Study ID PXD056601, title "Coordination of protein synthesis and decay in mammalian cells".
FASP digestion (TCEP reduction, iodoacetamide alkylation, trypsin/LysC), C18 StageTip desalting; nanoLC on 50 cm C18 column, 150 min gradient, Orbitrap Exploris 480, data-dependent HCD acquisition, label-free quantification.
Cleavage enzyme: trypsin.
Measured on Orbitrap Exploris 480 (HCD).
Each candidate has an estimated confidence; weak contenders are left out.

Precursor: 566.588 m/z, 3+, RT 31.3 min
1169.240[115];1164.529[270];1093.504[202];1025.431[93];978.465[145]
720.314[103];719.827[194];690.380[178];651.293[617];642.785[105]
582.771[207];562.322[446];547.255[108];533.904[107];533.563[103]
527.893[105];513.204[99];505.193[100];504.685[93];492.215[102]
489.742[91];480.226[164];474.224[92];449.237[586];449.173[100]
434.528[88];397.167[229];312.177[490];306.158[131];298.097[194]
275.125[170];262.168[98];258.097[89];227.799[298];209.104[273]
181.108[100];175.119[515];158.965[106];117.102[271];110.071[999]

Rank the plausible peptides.
VC(+57.02)HHADC(+57.02)QQLHHR
Estimated confidence: 0.99
Other possibilities: none found

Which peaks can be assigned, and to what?
110.07 Imm-H; 175.12 y(1)+; 181.11 internal-HA-CO; 209.10 internal-HA; 275.13 internal-HH; 298.10 internal-C(+57.02)H; 312.18 y(2)+; 397.17 b(3)+; 449.24 y(3)+; 489.74 y(7)++; 504.69 b(8)++; 533.56 y(12)+++; 547.26 y(8)++; 562.32 y(4)+; 582.77 y(9)++; 642.79 y(10)-NH3++; 651.29 y(10)++; 690.38 y(5)+; 719.83 y(11)++; 978.47 y(7)+; 1093.50 y(8)+; 1164.53 y(9)+